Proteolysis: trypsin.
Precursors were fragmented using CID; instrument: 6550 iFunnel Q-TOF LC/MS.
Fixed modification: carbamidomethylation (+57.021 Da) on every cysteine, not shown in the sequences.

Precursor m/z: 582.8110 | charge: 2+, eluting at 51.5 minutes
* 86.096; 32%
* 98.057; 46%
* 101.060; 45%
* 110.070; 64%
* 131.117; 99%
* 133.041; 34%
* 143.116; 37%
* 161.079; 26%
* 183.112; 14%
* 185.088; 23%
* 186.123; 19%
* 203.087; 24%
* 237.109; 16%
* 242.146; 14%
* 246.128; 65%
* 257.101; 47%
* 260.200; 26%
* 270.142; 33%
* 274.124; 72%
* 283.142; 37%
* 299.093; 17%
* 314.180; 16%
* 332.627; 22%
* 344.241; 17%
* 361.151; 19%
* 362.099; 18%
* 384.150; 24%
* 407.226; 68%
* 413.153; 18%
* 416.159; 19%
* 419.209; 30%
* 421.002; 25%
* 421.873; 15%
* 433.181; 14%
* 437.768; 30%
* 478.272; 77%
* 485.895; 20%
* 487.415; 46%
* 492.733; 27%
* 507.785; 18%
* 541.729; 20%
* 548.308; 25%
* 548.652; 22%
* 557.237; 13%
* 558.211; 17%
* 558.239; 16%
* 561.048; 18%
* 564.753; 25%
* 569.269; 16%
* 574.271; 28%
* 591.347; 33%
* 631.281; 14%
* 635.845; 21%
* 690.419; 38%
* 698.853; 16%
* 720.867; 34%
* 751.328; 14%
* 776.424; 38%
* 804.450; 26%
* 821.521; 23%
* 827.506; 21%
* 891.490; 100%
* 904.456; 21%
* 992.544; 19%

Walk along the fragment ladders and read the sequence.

Taking the precursor at m/z 582.8110 with its charge of 2+, we get a neutral mass of 1163.607 Da.

y series, read from the C-terminus, beginning at water plus a proton (19.018):
y2 260.200: +241.182 = possibly K + L/I (order not shown)
y3 407.226: +147.026 = M(+15.99)
y4 478.272: +71.046 = A
y5 591.347: +113.075 = L/I
y6 690.419: +99.072 = V
y7 804.450: +114.031 = N
y8 891.490: +87.040 = S
What remains between the final y ion and the whole peptide (MH+)? 273.12 = possibly C(+57.02) + L/I, or S + W (order not shown)

b ladder (N-terminus first), start = proton (1.007):
b2 274.124: +273.117 = possibly C(+57.02) + L/I, or S + W (order not shown)
b3 361.151: +87.027 = S
b5 574.271: +213.120 = possibly G + R, or N + V (order not shown)

Combined: {273.117}SNVLAM(ox){241.182}. These steps give only the mass of each gap. L is written for L/I.

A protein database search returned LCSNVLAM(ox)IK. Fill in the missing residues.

273.117 = LC(cam) (calculated 273.115)
241.182 = IK (calculated 241.179)
The whole peptide comes to 1163.604 Da, against 1163.607 measured.

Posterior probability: 99%
What each peak is:
260.200 → y2 +IK
407.226 → y3 +M(ox)
478.272 → y4 +A
591.347 → y5 +L
690.419 → y6 +V
804.450 → y7 +N
891.490 → y8 +S
274.124 → b2 +LC
361.151 → b3 +S
574.271 → b5 +NV
557.237 → b5-17
246.128 → a2
86.096 → immonium L/I
133.041 → immonium C(cam)